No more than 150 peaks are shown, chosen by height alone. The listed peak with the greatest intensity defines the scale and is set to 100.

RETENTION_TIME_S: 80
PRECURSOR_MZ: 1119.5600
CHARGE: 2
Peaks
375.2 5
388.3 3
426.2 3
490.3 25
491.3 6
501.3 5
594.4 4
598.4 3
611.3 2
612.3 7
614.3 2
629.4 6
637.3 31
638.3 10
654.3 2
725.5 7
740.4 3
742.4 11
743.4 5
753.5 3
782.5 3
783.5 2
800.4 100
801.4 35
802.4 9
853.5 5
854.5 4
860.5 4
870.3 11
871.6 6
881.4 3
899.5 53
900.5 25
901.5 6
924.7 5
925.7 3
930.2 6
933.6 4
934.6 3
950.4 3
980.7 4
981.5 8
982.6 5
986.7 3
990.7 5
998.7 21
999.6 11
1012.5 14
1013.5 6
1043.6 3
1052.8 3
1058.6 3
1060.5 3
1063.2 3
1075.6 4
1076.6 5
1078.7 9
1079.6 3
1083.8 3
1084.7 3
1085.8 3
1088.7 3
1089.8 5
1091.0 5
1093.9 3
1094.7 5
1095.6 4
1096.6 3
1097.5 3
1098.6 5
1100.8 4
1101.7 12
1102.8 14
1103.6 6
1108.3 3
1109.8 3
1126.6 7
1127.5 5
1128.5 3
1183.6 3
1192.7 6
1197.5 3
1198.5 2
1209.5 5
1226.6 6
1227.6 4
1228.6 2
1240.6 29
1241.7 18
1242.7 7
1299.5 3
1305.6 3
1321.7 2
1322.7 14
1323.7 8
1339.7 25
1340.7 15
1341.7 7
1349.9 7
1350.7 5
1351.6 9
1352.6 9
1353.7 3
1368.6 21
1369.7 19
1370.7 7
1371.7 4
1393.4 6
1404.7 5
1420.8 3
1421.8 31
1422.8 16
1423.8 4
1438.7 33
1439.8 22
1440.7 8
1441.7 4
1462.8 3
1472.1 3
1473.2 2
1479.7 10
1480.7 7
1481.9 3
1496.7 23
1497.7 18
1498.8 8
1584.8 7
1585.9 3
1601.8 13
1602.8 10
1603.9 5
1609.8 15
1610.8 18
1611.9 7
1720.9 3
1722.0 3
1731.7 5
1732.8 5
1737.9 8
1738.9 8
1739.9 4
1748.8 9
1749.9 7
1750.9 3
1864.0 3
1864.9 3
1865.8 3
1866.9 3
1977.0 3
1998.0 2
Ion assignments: 375.2 y3 +LDK; 490.3 y4 +D; 637.3 y5 +F; 800.4 y6 +Y; 899.5 y7 +V; 1012.5 y8 +I; 1126.6 y9 +N; 1240.6 y10 +N; 1368.6 y11 +Q; 1496.7 y12 +Q; 1609.8 y13 +L; 1737.9 y14 +Q; 501.3 b4; 629.4 b5 +Q; 742.4 b6 +L; 870.3 b7 +Q; 1226.6 b10 +QNN; 1339.7 b11 +I; 1438.7 b12 +V; 1601.8 b13 +Y; 1748.8 b14 +F; 1864.0 b15 +D; 1977.0 b16 +L; 881.4 y7-18; 1351.6 y11-17; 1479.7 y12-17; 611.3 b5-18; 612.3 b5-17; 853.5 b7-17; 981.5 b8-17; 1209.5 b10-17; 1321.7 b11-18; 1322.7 b11-17; 1420.8 b12-18; 1584.8 b13-17; 491.3 y4 13C; 638.3 y5 13C; 743.4 b6 13C; 801.4 y6 13C; 900.5 y7 13C; 982.6 b8-17 13C; 1013.5 y8 13C; 1127.5 y9 13C; 1227.6 b10 13C; 1241.7 y10 13C; 1323.7 b11-17 13C; 1340.7 b11 13C; 1352.6 y11-17 13C; 1369.7 y11 13C; 1439.8 b12 13C; 1480.7 y12-17 13C; 1497.7 y12 13C; 1585.9 b13-17 13C; 1602.8 b13 13C; 1610.8 y13 13C; 1738.9 y14 13C; 1749.9 b14 13C; 1864.9 b15 13C
Match: LQMQQLQQNNIVYFDLDK
Confidence: 99%
PTMs: none
Explained intensity: 64%
Cleavages seen: 13 of 17
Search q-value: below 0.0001
Observed mass: 2237.105 Da
Order taken from the database: L1-Q4, D17-K18

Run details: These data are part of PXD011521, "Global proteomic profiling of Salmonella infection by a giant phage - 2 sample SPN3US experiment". For digestion, trypsin was used. Source instrument: LTQ Orbitrap Velos. Fragment m/z values are accurate only to about 0.5.